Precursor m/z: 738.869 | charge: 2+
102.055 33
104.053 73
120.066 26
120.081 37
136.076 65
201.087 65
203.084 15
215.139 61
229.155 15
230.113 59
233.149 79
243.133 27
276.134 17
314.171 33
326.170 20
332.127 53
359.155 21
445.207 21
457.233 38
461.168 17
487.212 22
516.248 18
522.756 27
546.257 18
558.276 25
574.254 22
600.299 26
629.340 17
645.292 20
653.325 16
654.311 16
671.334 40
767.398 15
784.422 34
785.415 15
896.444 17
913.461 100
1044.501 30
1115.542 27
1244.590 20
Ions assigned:
ion	m/z
y1	120.066
y2	233.149
b2	230.113
b3	359.155
b4	487.212
b5	600.299
b6	671.334
b7	784.422
b8	913.461
b9	1044.501
b10	1115.542
b11	1244.590
y1-H2O	102.055
y2-H2O	215.139
y5-H2O	546.257
b6-H2O	653.325
b6-NH3	654.311
b7-NH3	767.398
b8-NH3	896.444
int(AE)	201.087
int(MA)	203.084
int(LE)	243.133
int(ALE)	314.171
int(EMA)	332.127
int(EMAE)	461.168
Imm-M	104.053
ID: TQEQLALEMAELT
Match probability: 99%
Modified residues: none
Theoretical neutral mass: 1475.7178 Da
Matched intensity: 73%
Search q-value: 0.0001
Protein: Moesin (MSN, P26038)
Species: Homo sapiens
Precursor neutral mass: 1475.723 Da
Residues the ladder does not order: T1-Q2

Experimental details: The sample was obtained from Homo sapiens. Experimental condition: material: tracheal aspirate; clinical group: intubated premature infant with lung injury. The proteins were cleaved with trypsin. Fragmentation was carried out by HCD, with Q Exactive as the instrument.